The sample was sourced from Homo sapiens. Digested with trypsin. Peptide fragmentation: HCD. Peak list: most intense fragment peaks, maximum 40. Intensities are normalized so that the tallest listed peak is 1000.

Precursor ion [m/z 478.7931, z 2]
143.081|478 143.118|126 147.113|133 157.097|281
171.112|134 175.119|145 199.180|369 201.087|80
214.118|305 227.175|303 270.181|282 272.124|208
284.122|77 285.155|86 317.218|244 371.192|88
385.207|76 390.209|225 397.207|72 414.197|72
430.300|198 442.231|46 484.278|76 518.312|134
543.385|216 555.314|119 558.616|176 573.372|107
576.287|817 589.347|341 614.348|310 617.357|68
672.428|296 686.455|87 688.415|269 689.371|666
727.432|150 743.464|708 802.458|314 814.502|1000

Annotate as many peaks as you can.
y1+ +K (147.113); y3+ +GI (317.218); y4+ +L (430.300); y5+ +I (543.385); y6+ +E (672.428); y7+ +A (743.464); y8+ +A (814.502); b1+ +[+43.0058]-V (143.081); b2+ +A (214.118); b3+ +A (285.155); b4+ +E (414.197); int(AAE) (272.124); int(AAEI) (385.207)

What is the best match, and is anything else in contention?
#1 [+43.0058]-VAAEILGIK, probability 99%